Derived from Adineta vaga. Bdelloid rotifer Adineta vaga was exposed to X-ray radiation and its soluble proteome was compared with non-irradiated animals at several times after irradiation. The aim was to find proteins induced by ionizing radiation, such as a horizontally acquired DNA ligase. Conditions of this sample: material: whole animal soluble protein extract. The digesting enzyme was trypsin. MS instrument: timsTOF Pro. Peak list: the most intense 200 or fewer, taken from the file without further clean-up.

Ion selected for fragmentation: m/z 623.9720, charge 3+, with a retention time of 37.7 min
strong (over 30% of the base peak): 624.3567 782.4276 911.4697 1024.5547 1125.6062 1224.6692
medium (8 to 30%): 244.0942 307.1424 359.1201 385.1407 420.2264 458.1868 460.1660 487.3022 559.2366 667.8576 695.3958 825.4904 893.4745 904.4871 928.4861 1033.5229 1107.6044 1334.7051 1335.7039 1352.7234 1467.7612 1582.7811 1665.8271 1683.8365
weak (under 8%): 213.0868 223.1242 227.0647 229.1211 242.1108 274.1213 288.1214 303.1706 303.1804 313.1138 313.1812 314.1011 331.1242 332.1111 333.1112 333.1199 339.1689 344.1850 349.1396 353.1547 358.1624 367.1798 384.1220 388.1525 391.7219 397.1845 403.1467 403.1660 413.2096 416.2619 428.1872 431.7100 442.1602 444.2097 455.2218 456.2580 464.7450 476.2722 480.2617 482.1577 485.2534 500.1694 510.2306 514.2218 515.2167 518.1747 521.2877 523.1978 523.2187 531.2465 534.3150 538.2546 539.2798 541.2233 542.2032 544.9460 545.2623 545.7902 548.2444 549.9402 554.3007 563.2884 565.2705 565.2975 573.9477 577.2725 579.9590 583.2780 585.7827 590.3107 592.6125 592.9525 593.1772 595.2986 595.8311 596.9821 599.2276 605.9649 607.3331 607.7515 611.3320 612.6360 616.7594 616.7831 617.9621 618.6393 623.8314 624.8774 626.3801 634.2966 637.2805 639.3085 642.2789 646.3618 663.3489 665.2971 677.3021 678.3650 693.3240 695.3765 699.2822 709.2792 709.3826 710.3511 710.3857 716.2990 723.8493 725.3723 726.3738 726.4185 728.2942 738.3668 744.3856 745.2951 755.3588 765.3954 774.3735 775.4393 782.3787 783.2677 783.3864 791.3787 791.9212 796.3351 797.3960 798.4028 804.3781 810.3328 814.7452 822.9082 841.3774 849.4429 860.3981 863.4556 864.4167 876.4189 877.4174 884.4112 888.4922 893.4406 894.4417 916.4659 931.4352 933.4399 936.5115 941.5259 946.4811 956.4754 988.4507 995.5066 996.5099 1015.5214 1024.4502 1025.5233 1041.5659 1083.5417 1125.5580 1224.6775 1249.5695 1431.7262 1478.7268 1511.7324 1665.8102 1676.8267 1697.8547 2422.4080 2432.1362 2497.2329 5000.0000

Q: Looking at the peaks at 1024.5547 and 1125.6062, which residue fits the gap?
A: The step is 101.0515; threonine (T) has residue mass 101.0477 and matches it.

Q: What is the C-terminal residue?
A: R = arginine.

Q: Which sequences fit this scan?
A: DATDDQVTIESAHAIQR (prob. 99%)

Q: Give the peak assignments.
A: 244.0942 is int DQ, 288.1214 is b3, 303.1804 is y2, 314.1011 is int TDD-H2O, 332.1111 is int TDD, 344.1850 is int TIE, 359.1201 is int DDQ, 385.1407 is b4-H2O, 391.7219 is y7++, 403.1467 is b4, 416.2619 is y3, 444.2097 is int DQVT, 458.1868 is int DDQV, 460.1660 is int TDDQ, 487.3022 is y4, 500.1694 is b5-H2O, 518.1747 is b5, 554.3007 is y10-H2O++, 607.3331 is y5-NH3, 617.9621 is prec-H2O+++, 667.8576 is y12-H2O++, 678.3650 is y6-NH3, 695.3958 is y6, 725.3723 is y13-H2O++, 745.2951 is b7, 765.3954 is y7-NH3, 782.4276 is y7, 783.3864 is y14-NH3++, 911.4697 is y8, 1024.5547 is y9, 1107.6044 is y10-H2O, 1125.6062 is y10, 1224.6692 is y11, 1334.7051 is y12-H2O, 1335.7039 is y12-H2O M+1, 1352.7234 is y12, 1467.7612 is y13, 1582.7811 is y14, 1665.8271 is y15-H2O, 1683.8365 is y15

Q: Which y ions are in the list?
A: y2, y3, y4, y6, y7, y8, y9, y10, y11, y12, y13, y14 and y15.